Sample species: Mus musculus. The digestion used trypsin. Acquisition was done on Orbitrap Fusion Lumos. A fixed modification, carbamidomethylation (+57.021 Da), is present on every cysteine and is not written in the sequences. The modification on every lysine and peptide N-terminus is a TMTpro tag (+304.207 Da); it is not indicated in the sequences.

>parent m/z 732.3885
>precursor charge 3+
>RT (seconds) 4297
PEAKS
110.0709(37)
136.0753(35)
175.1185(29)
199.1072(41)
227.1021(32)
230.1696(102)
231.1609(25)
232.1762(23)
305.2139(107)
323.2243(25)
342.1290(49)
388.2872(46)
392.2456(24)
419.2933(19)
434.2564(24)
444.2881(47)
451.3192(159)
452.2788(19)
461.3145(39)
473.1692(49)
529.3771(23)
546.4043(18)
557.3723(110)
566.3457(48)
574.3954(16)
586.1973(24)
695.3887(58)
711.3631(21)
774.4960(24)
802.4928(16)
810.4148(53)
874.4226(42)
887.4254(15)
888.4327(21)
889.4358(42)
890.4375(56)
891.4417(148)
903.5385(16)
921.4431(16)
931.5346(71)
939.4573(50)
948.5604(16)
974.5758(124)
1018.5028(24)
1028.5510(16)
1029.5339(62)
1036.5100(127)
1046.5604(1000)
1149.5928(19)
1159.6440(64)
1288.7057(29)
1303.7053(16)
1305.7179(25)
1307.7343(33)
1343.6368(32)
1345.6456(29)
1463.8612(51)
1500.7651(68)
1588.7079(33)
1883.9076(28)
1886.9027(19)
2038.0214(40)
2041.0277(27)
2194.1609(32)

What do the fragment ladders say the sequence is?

Converting the precursor at m/z 732.3885 (3+) to neutral mass gives 2194.144 Da.

y series, C-terminal end first, starting from the mass of water plus a proton (19.018):
y1 451.3192: +432.3014 = K(+304.21)
y2 566.3457: +115.0265 = D
y3 695.3887: +129.0430 = E
y4 810.4148: +115.0261 = D
y5 939.4573: +129.0425 = E
y6 1036.5100: +97.0527 = P
y7 1149.5928: +113.0828 = L/I
Last y -> MH+ (whole peptide): 1045.56 = an unread stretch

b series, read from the N-terminus, beginning at a proton (1.007):
b1 461.3145: +460.3072 = R with the terminal +304.21
b2 574.3954: +113.0809 = L/I
b4 802.4928: +228.0974 = perhaps D + L/I, or E + V, or M + P, or N + N (order unknown)
b5 931.5346: +129.0418 = E
b6 1046.5604: +115.0258 = D
b7 1159.6440: +113.0836 = L/I
b? 1500.7651: +341.1211 = an unread stretch
Delta mass, final b ion to full peptide (MH+ minus water): 676.38 = an unread stretch

Combined: RL[228.0974 Da]EDLPEDEDK. These steps give only the mass of each gap. Read L as L or I.

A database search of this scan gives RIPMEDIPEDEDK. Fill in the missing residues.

228.0974 Da is PM, whose residues add up to 228.093.
Calculated mass 2194.144 Da; observed 2194.144 Da.

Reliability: 0.99
Peak assignments:
451.3192	y_1
566.3457	y_2
695.3887	y_3
810.4148	y_4
939.4573	y_5
1036.5100	y_6
1149.5928	y_7
461.3145	b_1
231.1609	b_1 2+
574.3954	b_2
802.4928	b_4
931.5346	b_5
1046.5604	b_6
1159.6440	b_7
1500.7651	b_10
921.4431	y_5-H2O
1018.5028	y_6-H2O
557.3723	b_2-NH3
1028.5510	b_6-H2O
1029.5339	b_6-NH3
546.4043	a_2
774.4960	a_4
903.5385	a_5
199.1072	int(PE-CO)
227.1021	int(PE)
342.1290	int(PED)
473.1692	int(PMED)
586.1973	int(PEDED)
305.2139	whole tag